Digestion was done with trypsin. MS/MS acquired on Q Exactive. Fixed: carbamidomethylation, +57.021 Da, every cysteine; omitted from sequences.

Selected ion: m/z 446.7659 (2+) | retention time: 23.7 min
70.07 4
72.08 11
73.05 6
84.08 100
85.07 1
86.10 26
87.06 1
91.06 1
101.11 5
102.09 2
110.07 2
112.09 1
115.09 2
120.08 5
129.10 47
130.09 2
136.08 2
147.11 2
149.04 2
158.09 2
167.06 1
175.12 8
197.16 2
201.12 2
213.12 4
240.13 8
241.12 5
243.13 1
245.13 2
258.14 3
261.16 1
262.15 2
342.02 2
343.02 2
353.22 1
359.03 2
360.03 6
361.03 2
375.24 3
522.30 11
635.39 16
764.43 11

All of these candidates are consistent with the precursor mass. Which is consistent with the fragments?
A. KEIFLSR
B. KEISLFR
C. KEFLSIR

(A)

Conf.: 99%
Assignments: 84.08 -> K-NH3 immonium, 86.10 -> L/I immonium, 635.39 -> y5, 764.43 -> y6, 522.30 -> y4, 240.13 -> b2-H2O, 175.12 -> y1, 101.11 -> a1, 120.08 -> F immonium, 241.12 -> b2-NH3, 375.24 -> y3, 258.14 -> b2, 245.13 -> y2-NH3, 262.15 -> y2, 158.09 -> y1-NH3, 112.09 -> R-NH3 immonium, 353.22 -> b3-H2O